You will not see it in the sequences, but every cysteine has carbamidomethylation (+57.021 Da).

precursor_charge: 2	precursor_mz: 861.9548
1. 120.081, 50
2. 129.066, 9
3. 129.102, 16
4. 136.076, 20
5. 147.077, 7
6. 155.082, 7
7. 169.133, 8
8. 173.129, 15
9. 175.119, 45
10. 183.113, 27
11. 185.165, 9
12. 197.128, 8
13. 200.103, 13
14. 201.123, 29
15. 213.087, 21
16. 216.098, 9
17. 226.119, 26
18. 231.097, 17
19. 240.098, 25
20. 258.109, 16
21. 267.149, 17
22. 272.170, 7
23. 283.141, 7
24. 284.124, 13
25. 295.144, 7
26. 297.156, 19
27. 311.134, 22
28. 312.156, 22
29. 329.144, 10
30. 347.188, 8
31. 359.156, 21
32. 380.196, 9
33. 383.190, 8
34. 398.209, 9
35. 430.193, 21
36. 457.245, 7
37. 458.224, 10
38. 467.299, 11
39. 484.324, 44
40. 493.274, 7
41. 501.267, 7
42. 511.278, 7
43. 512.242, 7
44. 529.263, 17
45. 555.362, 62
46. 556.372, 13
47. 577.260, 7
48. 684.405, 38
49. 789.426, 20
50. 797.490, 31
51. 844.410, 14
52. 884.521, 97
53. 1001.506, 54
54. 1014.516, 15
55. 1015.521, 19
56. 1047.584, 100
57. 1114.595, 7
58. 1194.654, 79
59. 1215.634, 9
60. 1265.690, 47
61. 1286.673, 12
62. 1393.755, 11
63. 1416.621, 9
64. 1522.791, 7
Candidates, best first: {"VTEQAFYSLEAPVLR": 0.99}
PTMs: none
Formula: C79H123N19O24
Intensity explained: 71%
Backbone bonds with an ion: 11 of 14
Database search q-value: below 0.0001
Taxon: Frankia alni
Residues the ladder does not order: V1-T2, P12-L14
Matched peaks:
y1 175.119
y4 484.324
y5 555.362
y6 684.405
y7 797.490
y8 884.521
y9 1047.584
y10 1194.654
y11 1265.690
y12 1393.755
y13 1522.791
b2 201.123
b4 458.224
b5 529.263
y4-NH3 467.299
b2-H2O 183.113
b3-H2O 312.156
a2 173.129
a5 501.267
internal PV-CO 169.133
internal PV 197.128
internal QA 200.103
internal TE-H2O 213.087
internal TE 231.097
internal EQ-H2O 240.098
internal EQ 258.109
internal EQA-H2O 311.134
internal EQA 329.144
internal TEQ 359.156
internal TEQA 430.193
immonium F 120.081
immonium Y 136.076

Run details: The sample was taken from Frankia alni ACN14a. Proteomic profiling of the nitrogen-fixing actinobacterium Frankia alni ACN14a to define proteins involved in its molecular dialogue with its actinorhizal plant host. Protein cleavage by trypsin. Instrument of acquisition: Q Exactive.